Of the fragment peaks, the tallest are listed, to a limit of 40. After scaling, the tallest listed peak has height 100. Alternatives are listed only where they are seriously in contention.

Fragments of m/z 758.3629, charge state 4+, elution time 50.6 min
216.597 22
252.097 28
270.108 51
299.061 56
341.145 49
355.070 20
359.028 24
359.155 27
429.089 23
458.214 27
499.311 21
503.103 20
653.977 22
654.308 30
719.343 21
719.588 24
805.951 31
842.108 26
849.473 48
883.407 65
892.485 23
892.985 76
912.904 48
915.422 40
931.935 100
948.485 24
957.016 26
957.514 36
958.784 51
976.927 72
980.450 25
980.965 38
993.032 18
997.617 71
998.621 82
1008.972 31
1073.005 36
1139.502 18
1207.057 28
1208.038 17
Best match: GVPNHIHMGAGPPPQFNRMEEMGVQSGR
Match probability: 0.90
Modifications: none | Elemental formula: C128H200N42O38S3 | Monoisotopic mass: 3029.4171 Da | Mass error: +1.8 ppm | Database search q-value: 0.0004 | Protein: Protein CASC3 (Casc3, Q8K3W3) | Neutral mass: 3029.422 Da
Peak annotations:
y16 2+: 931.935
y15 2+: 883.407
y26 3+: 958.784
y20 2+: 1073.005
y18 2+: 1008.972
y17 3+ iso1: 654.308
y22 2+: 1207.057
y26 4+ iso1: 719.588
y17 3+: 653.977
y26 4+: 719.343

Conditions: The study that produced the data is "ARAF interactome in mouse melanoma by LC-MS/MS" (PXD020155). Sample origin: Mus musculus. Recorded for this sample: strain: NRAS-mutated mouse melanoma cells; material: cultured melanoma cells; medium: HAM F-12 with 10% fetal bovine serum; extract: anti-ARAF immunoprecipitation, on-bead tryptic digest. Peptides were generated by digestion with trypsin. Instrument and fragmentation method: Q Exactive HF-X, HCD.